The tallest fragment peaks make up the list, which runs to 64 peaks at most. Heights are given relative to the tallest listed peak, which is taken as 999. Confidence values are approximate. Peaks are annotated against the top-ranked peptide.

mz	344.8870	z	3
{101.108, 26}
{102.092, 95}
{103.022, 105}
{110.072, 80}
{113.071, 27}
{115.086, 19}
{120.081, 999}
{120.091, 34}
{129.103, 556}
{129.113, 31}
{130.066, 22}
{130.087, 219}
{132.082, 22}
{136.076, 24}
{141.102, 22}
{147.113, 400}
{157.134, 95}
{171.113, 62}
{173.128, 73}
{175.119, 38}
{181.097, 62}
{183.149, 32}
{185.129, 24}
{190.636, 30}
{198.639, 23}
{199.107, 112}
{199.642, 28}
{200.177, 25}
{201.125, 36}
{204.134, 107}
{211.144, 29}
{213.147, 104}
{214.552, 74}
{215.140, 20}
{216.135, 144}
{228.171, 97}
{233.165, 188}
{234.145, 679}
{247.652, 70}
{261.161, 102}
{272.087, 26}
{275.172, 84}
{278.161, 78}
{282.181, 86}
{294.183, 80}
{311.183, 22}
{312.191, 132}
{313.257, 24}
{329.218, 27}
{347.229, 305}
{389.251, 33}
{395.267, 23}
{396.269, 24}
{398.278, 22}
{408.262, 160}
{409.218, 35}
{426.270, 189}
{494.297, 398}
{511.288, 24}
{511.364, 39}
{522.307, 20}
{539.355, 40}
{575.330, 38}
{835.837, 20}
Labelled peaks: [(101.108, "a1"), (120.081, "imm F"), (129.103, "y1-18"), (130.087, "y1-17"), (147.113, "y1"), (171.113, "internal PT-28"), (173.128, "internal LS-28"), (181.097, "internal PT-18"), (199.107, "internal PT"), (200.177, "a2"), (201.125, "internal LS"), (211.144, "b2-17"), (215.140, "internal TI"), (216.135, "y2-18"), (228.171, "b2"), (233.165, "internal IF-28"), (234.145, "y2"), (247.652, "y4^2+"), (261.161, "internal IF"), (294.183, "internal PTI-18"), (312.191, "internal PTI"), (329.218, "y3-18"), (347.229, "y3"), (398.278, "a4"), (408.262, "b4-18"), (426.270, "b4"), (494.297, "y4"), (511.364, "a5"), (539.355, "b5")]
Candidate: KVPTIFLSK, probability 0.99
Mods: none
Calculated mass: 1031.6379 Da
Intensity explained: 77%
Cleavages seen: 6 of 8
Protein match: Phosphofurin acidic cluster sorting protein 1 (Pacs1, Q8K212)
Taxon: Mus musculus
Precursor neutral mass: 1031.639 Da
Residues the ladder does not order: K1-V2, P3-T4

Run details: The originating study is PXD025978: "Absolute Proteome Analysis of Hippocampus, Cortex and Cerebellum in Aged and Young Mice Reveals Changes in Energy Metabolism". Sample origin: Mus musculus. Sample details: strain: C57BL/10J; extract: SDS lysate, MED FASP LysC and trypsin digest. Proteins were proteolysed with trypsin. Mass spectrometer: Q Exactive HF. Fragmentation method: HCD.